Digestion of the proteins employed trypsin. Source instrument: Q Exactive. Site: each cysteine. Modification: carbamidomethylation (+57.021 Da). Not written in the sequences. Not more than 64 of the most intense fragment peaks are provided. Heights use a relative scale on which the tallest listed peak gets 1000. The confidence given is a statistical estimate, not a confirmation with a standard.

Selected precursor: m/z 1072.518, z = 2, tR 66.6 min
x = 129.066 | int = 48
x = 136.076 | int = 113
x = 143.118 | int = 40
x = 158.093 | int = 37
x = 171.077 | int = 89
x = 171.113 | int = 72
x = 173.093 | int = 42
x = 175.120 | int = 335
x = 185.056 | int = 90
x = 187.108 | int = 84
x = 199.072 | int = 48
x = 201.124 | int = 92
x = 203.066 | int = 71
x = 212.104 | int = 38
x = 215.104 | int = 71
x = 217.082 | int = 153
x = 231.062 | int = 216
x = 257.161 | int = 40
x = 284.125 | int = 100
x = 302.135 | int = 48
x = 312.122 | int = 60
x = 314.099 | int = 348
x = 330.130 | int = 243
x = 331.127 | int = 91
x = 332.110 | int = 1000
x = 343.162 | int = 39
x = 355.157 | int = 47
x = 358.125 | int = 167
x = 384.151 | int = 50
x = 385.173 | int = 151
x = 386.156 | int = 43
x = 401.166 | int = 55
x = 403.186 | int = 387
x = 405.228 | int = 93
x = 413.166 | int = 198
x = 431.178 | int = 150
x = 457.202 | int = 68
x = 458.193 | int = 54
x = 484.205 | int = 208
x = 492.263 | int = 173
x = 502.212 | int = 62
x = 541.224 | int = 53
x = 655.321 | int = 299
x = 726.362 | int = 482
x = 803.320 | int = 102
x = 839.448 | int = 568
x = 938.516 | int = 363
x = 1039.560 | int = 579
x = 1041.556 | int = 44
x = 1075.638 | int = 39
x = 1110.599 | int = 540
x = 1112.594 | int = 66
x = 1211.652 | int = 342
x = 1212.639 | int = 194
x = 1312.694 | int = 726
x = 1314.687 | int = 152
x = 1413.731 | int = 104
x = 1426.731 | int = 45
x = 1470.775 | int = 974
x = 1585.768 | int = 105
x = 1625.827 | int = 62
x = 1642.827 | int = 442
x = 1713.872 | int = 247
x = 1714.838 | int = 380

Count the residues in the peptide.
Residues: 21.

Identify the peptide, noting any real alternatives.
TN(+0.98)DVAGDGTTTATVLAYSMVR - 98%

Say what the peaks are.
129.066 internal AG, 136.076 immonium Y, 143.118 internal VA-CO, 158.093 y1-NH3, 171.113 internal VA, 173.093 internal TA, 175.120 y1, 187.108 internal DV-CO, 199.072 b2-H2O, 201.124 internal TV, 203.066 internal N(+0.98)D-CO, 215.104 internal DV, 217.082 b2, 231.062 internal N(+0.98)D, 257.161 y2-NH3, 314.099 b3-H2O, 330.130 internal N(+0.98)DV, 331.127 internal GDGT, 332.110 b3, 343.162 internal DVAG, 401.166 internal N(+0.98)DVA, 403.186 a4, 405.228 y3, 413.166 b4-H2O, 431.178 b4, 484.205 b5-H2O, 492.263 y4, 502.212 b5, 541.224 b6-H2O, 655.321 y5, 726.362 y6, 839.448 y7, 938.516 y8, 1039.560 y9, 1110.599 y10, 1211.652 y11, 1312.694 y12, 1413.731 y13, 1470.775 y14, 1585.768 y15, 1642.827 y16, 1713.872 y17